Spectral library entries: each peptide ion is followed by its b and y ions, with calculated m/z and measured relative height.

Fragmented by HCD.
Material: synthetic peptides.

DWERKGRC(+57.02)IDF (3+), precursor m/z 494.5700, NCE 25
166.086	48	y_1
281.113	12	y_2
302.114	12	b_2
358.180	1	b_5++
431.156	2	b_3
448.226	1	y_7++
464.741	2	b_7++
526.277	24	y_8++
544.756	3	b_8++
590.798	61	y_9++
601.298	28	b_9++
658.812	100	b_10++
683.838	5	y_10++
767.350	3	y_6

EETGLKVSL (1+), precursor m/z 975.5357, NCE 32
219.134	2	y_2
259.092	10	b_2
360.140	5	b_3
417.162	30	b_4
446.297	47	y_4
530.246	46	b_5
559.381	5	y_5
616.403	5	y_6
658.341	19	b_6
717.451	13	y_7
757.409	100	b_7
844.441	23	b_8
846.493	2	y_8

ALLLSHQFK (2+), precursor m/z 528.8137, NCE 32
147.113	16	y_1
185.128	100	b_2
280.153	2	y_4++
294.181	12	y_2
298.213	49	b_3
323.669	5	y_5++
380.211	15	y_6++
411.297	2	b_4
422.240	22	y_3
436.753	50	y_7++
493.295	15	y_8++
559.299	25	y_4
635.388	3	b_6
646.331	89	y_5
759.415	82	y_6
763.446	7	b_7
872.499	75	y_7
910.515	4	b_8
985.583	2	y_8

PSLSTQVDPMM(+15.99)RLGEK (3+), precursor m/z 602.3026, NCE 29
147.113	17	y_1
185.092	30	b_2
298.176	10	b_3
333.177	2	y_3
385.208	8	b_4
446.261	4	y_4
486.256	2	b_5
489.249	100	y_8++
546.762	10	y_9++
596.297	32	y_10++
614.314	11	b_6
660.326	12	y_11++
710.850	18	y_12++
713.383	7	b_7
754.366	44	y_13++
810.908	33	y_14++
828.410	23	b_8
829.897	2	b_15++
854.424	53	y_15++
880.438	2	y_7
977.491	35	y_8
1092.518	13	y_9
1191.586	7	y_10

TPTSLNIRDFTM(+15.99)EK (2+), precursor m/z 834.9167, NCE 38
147.113	63	y_1
199.108	100	b_2
276.155	30	y_2
300.155	26	b_3
387.187	23	b_4
423.191	18	y_3
500.271	8	b_5
524.238	8	y_4
614.314	8	b_6
641.827	8	y_10++
685.343	7	y_11++
735.867	9	y_12++
784.393	29	y_13++
942.435	13	y_7
998.527	26	b_9
1145.595	14	b_10
1169.562	18	y_9
1246.643	16	b_11
1369.678	21	y_11
1470.726	19	y_12

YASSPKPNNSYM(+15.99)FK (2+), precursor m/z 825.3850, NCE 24
147.113	24	y_1
235.108	28	b_2
294.181	38	y_2
409.172	14	b_4
441.217	21	y_3
621.303	100	y_10++
634.320	20	b_6
664.819	42	y_11++
678.798	30	b_12++
691.312	15	y_5
708.335	49	y_12++
743.853	30	y_13++
752.332	19	b_13++
1016.451	99	y_8
1209.553	22	b_11
1241.598	62	y_10
1356.589	37	b_12
1503.657	13	b_13

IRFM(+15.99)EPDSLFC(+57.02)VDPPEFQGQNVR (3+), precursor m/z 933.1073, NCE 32
175.119	12	y_1
388.230	7	y_3
537.770	15	y_9++
573.310	13	y_5
586.296	100	y_10++
693.339	8	b_5
693.344	8	y_12++
701.369	8	y_6
848.437	17	y_7
905.419	13	b_7
977.480	10	y_8
992.451	15	b_8
1004.465	7	y_17++
1074.533	32	y_9
1105.535	21	b_9
1171.585	84	y_10
1252.603	15	b_10
1286.612	15	y_11
1626.729	12	b_13